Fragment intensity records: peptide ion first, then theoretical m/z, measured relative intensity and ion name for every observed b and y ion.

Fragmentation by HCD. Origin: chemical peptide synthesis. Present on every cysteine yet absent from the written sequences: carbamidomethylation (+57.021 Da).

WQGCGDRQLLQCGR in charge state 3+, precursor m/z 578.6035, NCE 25
pico 315.1452 intens. 11 <b2+>
pico 392.1711 intens. 1 <y3+>
pico 515.7823 intens. 3 <y8++>
pico 520.2296 intens. 4 <y4+>
pico 601.8066 intens. 4 <y10++>
pico 633.3137 intens. 3 <y5+>
pico 681.8219 intens. 6 <y11++>
pico 710.3326 intens. 100 <y12++>
pico 774.3619 intens. 22 <y13++>

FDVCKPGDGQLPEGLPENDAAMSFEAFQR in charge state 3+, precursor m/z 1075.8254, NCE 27
pico 175.1190 intens. 8 <y1+>
pico 263.1026 intens. 4 <b2+>
pico 303.1775 intens. 6 <y2+>
pico 362.1711 intens. 5 <b3+>
pico 450.2459 intens. 10 <y3+>
pico 521.2831 intens. 13 <y4+>
pico 522.2017 intens. 10 <b4+>
pico 609.2846 intens. 3 <b11++>
pico 750.8430 intens. 10 <b14++>
pico 797.3940 intens. 17 <y6+>
pico 806.8566 intens. 100 <y14++>
pico 863.3987 intens. 6 <y15++>
pico 884.4261 intens. 42 <y7+>
pico 919.3978 intens. 9 <b8+>
pico 920.4327 intens. 4 <b17++>
pico 976.4193 intens. 3 <b9+>
pico 1004.9571 intens. 45 <y18++>
pico 1015.4666 intens. 35 <y8+>
pico 1034.9677 intens. 3 <b19++>
pico 1061.4991 intens. 9 <y19++>
pico 1086.5037 intens. 25 <y9+>
pico 1104.4779 intens. 12 <b10+>
pico 1106.0048 intens. 3 <b21++>
pico 1157.5408 intens. 24 <y10+>
pico 1217.5619 intens. 53 <b11+>
pico 1272.5677 intens. 11 <y11+>
pico 1288.5897 intens. 11 <y24++>
pico 1352.6372 intens. 4 <y25++>
pico 1386.6107 intens. 14 <y12+>
pico 1388.6151 intens. 2 <b26++>
pico 1443.6573 intens. 5 <b13+>
pico 1500.6787 intens. 7 <b14+>
pico 1612.7061 intens. 66 <y14+>
pico 1613.7628 intens. 83 <b15+>

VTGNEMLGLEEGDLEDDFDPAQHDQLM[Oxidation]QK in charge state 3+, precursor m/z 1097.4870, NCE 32
pico 138.0893 intens. 2 <y2++>
pico 147.1128 intens. 8 <y1+>
pico 201.1234 intens. 34 <b2+>
pico 258.1448 intens. 19 <b3+>
pico 275.1714 intens. 14 <y2+>
pico 372.1878 intens. 16 <b4+>
pico 422.2068 intens. 28 <y3+>
pico 458.2213 intens. 8 <y7++>
pico 501.2303 intens. 32 <b5+>
pico 535.2908 intens. 12 <y4+>
pico 557.7691 intens. 4 <y9++>
pico 606.2955 intens. 52 <y10++>
pico 632.2708 intens. 18 <b6+>
pico 663.3494 intens. 23 <y5+>
pico 663.8090 intens. 7 <y11++>
pico 737.3432 intens. 6 <y12++>
pico 745.3549 intens. 12 <b7+>
pico 778.3763 intens. 27 <y6+>
pico 794.8566 intens. 6 <y13++>
pico 802.3763 intens. 6 <b8+>
pico 915.4353 intens. 41 <y7+>
pico 916.8914 intens. 4 <y15++>
pico 973.4335 intens. 17 <y16++>
pico 1030.9469 intens. 4 <y17++>
pico 1043.4939 intens. 8 <y8+>
pico 1044.5031 intens. 9 <b10+>
pico 1059.4576 intens. 18 <y18++>
pico 1114.5310 intens. 6 <y9+>
pico 1123.9790 intens. 14 <y19++>
pico 1211.5837 intens. 100 <y10+>
pico 1245.0422 intens. 6 <y21++>
pico 1273.5530 intens. 35 <y22++>
pico 1326.6107 intens. 14 <y11+>
pico 1330.0951 intens. 14 <y23++>
pico 1395.6152 intens. 5 <y24++>
pico 1473.6791 intens. 8 <y12+>
pico 1545.6688 intens. 3 <y27++>
pico 1588.7061 intens. 7 <y13+>
pico 1703.7330 intens. 7 <y14+>
pico 1832.7755 intens. 3 <y15+>

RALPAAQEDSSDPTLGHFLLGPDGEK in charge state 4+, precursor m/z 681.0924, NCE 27
pico 147.1128 intens. 3 <y1+>
pico 219.6448 intens. 2 <b4++>
pico 228.1455 intens. 2 <b2+>
pico 255.1634 intens. 3 <b5++>
pico 290.6819 intens. 25 <b6++>
pico 333.1768 intens. 11 <y3+>
pico 341.2296 intens. 41 <b3+>
pico 354.7112 intens. 8 <b7++>
pico 419.2325 intens. 12 <b8++>
pico 476.7460 intens. 2 <b9++>
pico 494.2647 intens. 7 <y14+++>
pico 509.3195 intens. 100 <b5+>
pico 520.2620 intens. 4 <b10++>
pico 545.2566 intens. 6 <y5+>
pico 556.7904 intens. 3 <y10++>
pico 580.3566 intens. 81 <b6+>
pico 585.3011 intens. 4 <y11++>
pico 602.2780 intens. 20 <y6+>
pico 641.8431 intens. 3 <y12++>
pico 692.3670 intens. 4 <y13++>
pico 708.4152 intens. 37 <b7+>
pico 714.6710 intens. 1 <y20+++>
pico 715.3621 intens. 9 <y7+>
pico 740.8934 intens. 83 <y14++>
pico 794.3801 intens. 2 <y23+++>
pico 798.4069 intens. 17 <y15++>
pico 828.4462 intens. 5 <y8+>
pico 837.4577 intens. 7 <b8+>
pico 841.9229 intens. 24 <y16++>
pico 885.4388 intens. 29 <y17++>
pico 942.9523 intens. 42 <y18++>
pico 952.4847 intens. 4 <b9+>
pico 975.5146 intens. 7 <y9+>
pico 1007.4736 intens. 32 <y19++>
pico 1071.5029 intens. 2 <y20++>
pico 1112.5735 intens. 4 <y10+>
pico 1169.5950 intens. 12 <y11+>
pico 1241.5757 intens. 2 <b12+>
pico 1282.6790 intens. 1 <y12+>
pico 1480.7794 intens. 4 <y14+>